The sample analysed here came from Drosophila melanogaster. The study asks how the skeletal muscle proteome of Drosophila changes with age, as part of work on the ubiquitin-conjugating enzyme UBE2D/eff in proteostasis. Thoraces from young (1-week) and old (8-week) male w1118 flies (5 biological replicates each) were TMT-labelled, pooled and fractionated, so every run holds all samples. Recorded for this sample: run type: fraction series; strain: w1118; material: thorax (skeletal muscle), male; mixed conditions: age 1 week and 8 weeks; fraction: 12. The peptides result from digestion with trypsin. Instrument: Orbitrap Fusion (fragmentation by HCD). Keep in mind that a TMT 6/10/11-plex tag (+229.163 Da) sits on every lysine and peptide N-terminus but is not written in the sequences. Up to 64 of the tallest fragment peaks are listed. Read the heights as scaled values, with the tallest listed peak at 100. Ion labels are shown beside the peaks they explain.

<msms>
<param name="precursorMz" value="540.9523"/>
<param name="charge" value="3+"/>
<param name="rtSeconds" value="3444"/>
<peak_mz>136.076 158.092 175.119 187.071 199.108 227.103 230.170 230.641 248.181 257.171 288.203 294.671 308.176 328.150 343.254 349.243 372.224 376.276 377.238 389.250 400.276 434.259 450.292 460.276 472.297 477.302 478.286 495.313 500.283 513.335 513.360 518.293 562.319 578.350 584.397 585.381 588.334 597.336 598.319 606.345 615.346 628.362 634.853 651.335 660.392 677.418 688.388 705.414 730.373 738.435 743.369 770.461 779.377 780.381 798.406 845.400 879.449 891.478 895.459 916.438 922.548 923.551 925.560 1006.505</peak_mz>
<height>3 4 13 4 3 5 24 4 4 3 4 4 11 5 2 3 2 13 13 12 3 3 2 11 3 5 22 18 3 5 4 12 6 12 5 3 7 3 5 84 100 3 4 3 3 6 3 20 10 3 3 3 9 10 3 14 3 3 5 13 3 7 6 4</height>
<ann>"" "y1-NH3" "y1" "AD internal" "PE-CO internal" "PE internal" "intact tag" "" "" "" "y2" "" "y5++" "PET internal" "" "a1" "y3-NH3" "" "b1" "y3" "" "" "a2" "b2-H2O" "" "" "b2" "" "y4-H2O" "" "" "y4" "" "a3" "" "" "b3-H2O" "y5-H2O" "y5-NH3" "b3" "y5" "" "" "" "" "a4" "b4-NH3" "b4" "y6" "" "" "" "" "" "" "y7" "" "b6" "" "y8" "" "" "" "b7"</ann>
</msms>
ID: FTQVADDPETLR (confidence 0.99)
Mods: only the fixed ones | Protein: LIM and SH3 domain protein Lasp (Lasp, Q8I7C3) | Residues: 97-108 | Neutral mass: 1619.835 Da | Order not fixed by the main ion series: none